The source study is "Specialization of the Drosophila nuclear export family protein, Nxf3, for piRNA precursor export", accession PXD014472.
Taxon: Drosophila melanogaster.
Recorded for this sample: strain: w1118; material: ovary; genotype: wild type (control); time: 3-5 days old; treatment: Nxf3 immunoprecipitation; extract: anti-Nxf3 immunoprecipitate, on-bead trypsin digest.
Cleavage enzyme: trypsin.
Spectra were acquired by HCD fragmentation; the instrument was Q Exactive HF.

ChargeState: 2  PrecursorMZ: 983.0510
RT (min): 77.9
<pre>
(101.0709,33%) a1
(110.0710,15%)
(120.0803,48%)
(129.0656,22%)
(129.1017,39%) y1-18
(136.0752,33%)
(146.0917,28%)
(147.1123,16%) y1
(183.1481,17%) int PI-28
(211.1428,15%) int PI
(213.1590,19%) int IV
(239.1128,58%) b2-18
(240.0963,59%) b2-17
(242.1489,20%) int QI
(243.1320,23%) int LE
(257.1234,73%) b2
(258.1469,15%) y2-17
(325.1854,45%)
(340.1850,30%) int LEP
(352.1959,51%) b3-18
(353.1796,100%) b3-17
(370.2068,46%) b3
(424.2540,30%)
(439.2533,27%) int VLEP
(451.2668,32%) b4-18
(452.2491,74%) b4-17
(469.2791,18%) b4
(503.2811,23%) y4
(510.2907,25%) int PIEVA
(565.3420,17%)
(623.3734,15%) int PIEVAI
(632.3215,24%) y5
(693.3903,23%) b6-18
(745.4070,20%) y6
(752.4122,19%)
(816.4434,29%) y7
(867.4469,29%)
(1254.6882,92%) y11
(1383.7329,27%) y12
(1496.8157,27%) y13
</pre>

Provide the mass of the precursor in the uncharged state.
Take the m/z, subtract 1.00728, multiply what remains by 2, and you get 1964.087 Da.

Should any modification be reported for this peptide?
No reportable modification.

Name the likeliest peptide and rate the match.
QQIVLEPIEVAIEDIQK
Confidence in the match: 0.99

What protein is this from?
LD20667p (Zir, Q9VPI9), residues 1915 to 1931.